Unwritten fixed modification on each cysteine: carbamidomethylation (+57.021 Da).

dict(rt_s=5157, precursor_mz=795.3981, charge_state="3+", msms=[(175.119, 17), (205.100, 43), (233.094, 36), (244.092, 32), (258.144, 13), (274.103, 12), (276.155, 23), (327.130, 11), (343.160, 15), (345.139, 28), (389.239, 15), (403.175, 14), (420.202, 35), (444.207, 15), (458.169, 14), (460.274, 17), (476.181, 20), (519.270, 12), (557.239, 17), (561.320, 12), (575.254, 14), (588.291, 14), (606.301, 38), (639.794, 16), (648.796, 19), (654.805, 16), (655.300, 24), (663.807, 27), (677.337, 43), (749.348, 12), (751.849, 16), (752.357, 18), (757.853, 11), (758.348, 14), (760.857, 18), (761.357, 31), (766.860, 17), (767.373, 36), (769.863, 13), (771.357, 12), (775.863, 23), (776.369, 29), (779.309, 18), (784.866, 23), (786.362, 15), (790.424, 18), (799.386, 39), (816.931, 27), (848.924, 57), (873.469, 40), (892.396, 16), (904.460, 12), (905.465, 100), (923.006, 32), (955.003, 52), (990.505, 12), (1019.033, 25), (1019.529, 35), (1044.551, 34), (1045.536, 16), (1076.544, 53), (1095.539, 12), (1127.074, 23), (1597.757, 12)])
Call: MTDGAVLVTTSTDRDM[Oxidation]ITALEK
How sure: 99%
PTMs: oxidation on M16; Share of listed intensity explained: 53%; Backbone bonds with an ion: 13 of 21; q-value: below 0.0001; Species: Bacillus atrophaeus
Peaks accounted for: 905.465 y16²⁺, 848.924 y15²⁺, 1076.544 b11, 955.003 y17²⁺, 205.100 a2, 873.469 y16-CH4SO²⁺, 799.386 y14²⁺, 233.094 b2, 1019.529 y19²⁺ iso1, 923.006 y17-CH4SO²⁺, 244.092 internal-DGA, 345.139 internal-TDGA, 816.931 y15-CH4SO²⁺, 1019.033 y19²⁺, 276.155 y2, 1127.074 y21²⁺, 476.181 b5, 460.274 y4, 557.239 b6-H2O, 389.239 y3, 343.160 internal-DGAV, 575.254 b6, 458.169 b5-H2O, 258.144 y2-H2O, 990.505 y18²⁺, 274.103 internal-TDG, 1597.757 y14, 561.320 y5

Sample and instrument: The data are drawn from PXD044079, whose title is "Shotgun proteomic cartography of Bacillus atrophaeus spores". This one is from Bacillus atrophaeus ATCC 9372. Experimental condition: strain: ATCC 9372; material: spores; extract: SDS-PAGE single band, trypsin digest. Cleaved with trypsin. MS instrument: Q Exactive HF.